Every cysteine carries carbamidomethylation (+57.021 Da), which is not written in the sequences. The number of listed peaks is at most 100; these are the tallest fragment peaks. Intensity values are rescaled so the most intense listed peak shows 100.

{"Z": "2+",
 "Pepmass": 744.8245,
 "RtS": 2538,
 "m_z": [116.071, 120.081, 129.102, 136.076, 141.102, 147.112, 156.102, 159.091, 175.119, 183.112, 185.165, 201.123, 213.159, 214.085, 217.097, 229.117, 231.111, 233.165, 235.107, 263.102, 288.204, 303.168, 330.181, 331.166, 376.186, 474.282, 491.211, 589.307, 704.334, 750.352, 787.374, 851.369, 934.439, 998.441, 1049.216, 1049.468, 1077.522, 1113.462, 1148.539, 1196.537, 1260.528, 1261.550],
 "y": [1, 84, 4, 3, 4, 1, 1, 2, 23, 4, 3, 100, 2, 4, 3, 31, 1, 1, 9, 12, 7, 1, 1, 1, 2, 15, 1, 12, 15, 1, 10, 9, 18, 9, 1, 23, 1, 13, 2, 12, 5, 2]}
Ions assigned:
175.119,y1 +R
288.204,y2 +L
474.282,y3 +W
589.307,y4 +D
704.334,y5 +D
851.369,y6 +M[Oxidation]
998.441,y7 +F
1113.462,y8 +D
1260.528,y9 +F
229.117,b2 +DL
376.186,b3 +F
491.211,b4 +D
787.374,y6-64
934.439,y7-64
1049.468,y8-64
1196.537,y9-64
201.123,a2
235.107,internal-FD-28
263.102,internal-FD
120.081,imm. F
159.091,imm. W
First choice: DLFDFM[Oxidation]DDWLR - 99%
Molecular formula: C68H93N15O21S; Calculated mass: 1487.6391 Da; Matched intensity: 90%; Cleavages seen: 9 of 10; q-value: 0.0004; From protein: Photosystem II D2 protein (psbD, A0A0G2QXI5); Precursor neutral mass: 1487.634 Da; Order not fixed by the main ion series: D1-L2

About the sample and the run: Proteins were proteolysed with trypsin. The peptides were measured on Q Exactive.